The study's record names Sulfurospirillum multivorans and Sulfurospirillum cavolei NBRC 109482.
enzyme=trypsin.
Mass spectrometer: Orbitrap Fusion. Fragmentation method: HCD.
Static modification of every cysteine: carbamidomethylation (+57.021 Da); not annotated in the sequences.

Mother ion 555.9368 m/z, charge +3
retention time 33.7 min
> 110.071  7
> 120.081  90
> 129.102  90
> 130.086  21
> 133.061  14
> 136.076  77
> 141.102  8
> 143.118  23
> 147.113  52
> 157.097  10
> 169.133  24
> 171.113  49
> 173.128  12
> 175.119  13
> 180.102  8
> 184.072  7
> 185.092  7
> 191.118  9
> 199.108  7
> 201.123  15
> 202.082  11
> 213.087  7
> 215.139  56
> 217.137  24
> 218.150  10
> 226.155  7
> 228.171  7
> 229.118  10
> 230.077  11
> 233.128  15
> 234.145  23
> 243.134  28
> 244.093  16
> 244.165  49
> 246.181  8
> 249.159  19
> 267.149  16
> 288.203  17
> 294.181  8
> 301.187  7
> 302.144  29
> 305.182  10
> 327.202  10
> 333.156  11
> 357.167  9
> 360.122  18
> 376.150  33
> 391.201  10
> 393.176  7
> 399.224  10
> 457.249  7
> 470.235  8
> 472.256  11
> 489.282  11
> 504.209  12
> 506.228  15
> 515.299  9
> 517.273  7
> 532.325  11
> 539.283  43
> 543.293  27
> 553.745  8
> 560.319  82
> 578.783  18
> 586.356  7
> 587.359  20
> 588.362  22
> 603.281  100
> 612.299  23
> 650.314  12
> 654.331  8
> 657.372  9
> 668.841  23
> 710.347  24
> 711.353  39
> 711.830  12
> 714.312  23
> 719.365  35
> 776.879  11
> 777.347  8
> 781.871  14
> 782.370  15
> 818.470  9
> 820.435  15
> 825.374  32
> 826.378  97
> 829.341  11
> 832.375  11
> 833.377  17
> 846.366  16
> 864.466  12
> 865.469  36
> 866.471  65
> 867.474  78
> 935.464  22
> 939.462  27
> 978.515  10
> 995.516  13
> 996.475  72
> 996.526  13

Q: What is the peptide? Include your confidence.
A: KVFNAPYDQPDM(+15.99)PK (prob. 99%)

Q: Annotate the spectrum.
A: 603.281 (y5), 129.102 (y1-18), 120.081 (F immonium), 560.319 (b5), 136.076 (Y immonium), 147.113 (y1), 244.165 (y2), 539.283 (y5-64), 376.150 (internal PYD), 302.144 (y5^2+), 543.293 (b5-17), 714.312 (y6-17), 935.464 (b8), 130.086 (y1-17), 360.122 (internal PDM(+15.99)), 846.366 (y7), 820.435 (b7), 782.370 (y7-64), 506.228 (y4), 504.209 (internal PYDQ), 333.156 (internal FNA), 472.256 (b4-17), 489.282 (b4), 829.341 (y7-17), 532.325 (a5), 391.201 (y3), 327.202 (y3-64), 657.372 (b6), 357.167 (y6-18^2+), 553.745 (y9^2+), 226.155 (y2-18), 228.171 (b2)

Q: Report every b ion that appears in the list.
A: b2, b4, b5, b6, b7 and b8.

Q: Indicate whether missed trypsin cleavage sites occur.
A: 1, on the C-terminal side of K1.